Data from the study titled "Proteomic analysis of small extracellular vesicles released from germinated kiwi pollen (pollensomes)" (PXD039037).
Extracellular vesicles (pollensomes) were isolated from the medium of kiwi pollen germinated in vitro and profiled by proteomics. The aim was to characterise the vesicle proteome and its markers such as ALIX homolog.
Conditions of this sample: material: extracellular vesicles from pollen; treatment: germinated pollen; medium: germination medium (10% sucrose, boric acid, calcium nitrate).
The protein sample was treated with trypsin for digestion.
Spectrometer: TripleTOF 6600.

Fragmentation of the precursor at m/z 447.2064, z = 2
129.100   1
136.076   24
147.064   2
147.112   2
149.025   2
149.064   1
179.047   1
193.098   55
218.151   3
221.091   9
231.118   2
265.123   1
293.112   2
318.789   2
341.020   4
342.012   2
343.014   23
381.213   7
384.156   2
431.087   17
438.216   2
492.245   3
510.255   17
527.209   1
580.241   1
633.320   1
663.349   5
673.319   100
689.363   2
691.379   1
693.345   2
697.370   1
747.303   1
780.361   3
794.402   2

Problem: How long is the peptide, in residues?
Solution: It contains 7 residues.

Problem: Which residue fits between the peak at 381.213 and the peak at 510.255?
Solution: That is a gap of 129.042, so it matches glutamate (E) (residue mass 129.043).

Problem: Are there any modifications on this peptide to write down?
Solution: No reportable modification.

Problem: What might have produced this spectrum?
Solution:
1) GYYEYAK (99%)

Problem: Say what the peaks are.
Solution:
147.112 → y1 +K
218.151 → y2 +A
381.213 → y3 +Y
510.255 → y4 +E
673.319 → y5 +Y
221.091 → b2 +GY
384.156 → b3 +Y
747.303 → b6 +EYA
492.245 → y4-H2O
193.098 → a2
293.112 → int(YE)
136.076 → immonium Y

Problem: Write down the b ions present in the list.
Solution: b2, b3 and b6.

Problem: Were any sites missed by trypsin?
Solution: No missed cleavages.

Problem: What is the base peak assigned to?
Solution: m/z 673.319 is identified as y5, representing the last 5 residues (YEYAK), charge 1+.